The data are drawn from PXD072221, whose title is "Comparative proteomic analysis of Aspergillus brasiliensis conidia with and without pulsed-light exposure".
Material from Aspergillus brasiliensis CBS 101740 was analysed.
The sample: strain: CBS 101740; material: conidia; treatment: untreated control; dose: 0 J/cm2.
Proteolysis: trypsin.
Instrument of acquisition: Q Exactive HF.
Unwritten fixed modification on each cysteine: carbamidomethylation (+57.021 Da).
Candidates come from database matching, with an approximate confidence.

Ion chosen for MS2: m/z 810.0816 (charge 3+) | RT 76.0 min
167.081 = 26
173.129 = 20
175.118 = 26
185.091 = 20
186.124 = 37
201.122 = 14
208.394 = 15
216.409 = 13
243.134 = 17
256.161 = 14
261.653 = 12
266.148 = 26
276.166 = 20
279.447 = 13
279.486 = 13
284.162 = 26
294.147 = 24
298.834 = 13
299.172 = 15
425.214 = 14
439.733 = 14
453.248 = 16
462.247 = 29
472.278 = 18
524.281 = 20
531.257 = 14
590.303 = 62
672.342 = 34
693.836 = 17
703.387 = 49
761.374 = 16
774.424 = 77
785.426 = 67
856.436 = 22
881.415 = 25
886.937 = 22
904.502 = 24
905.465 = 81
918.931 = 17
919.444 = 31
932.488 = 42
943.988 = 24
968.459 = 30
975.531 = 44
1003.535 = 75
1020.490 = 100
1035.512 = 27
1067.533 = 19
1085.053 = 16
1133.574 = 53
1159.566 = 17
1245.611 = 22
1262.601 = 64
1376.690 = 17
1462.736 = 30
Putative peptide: EQGKPLNQASIELDMAIQWTR (high)
Mods: none; Theoretical neutral mass: 2427.2216 Da; Error: +0.5 ppm; Bonds covered: 10 of 20; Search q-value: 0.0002; Precursor neutral mass: 2427.223 Da; Order not shown by the fragments: E1-A9, S10-E12
Peak labels: 173.129 (int. SI-CO), 175.118 (y1+), 186.124 (int. GK), 201.122 (int. SI), 243.134 (int. IE), 276.166 (y2+), 425.214 (b4-H2O+), 453.248 (int. PLNQ), 462.247 (y3+), 524.281 (int. PLNQA), 590.303 (y4+), 703.387 (y5+), 774.424 (y6+), 905.465 (y7+), 1020.490 (y8+), 1035.512 (b10-H2O+), 1133.574 (y9+), 1462.736 (y12+)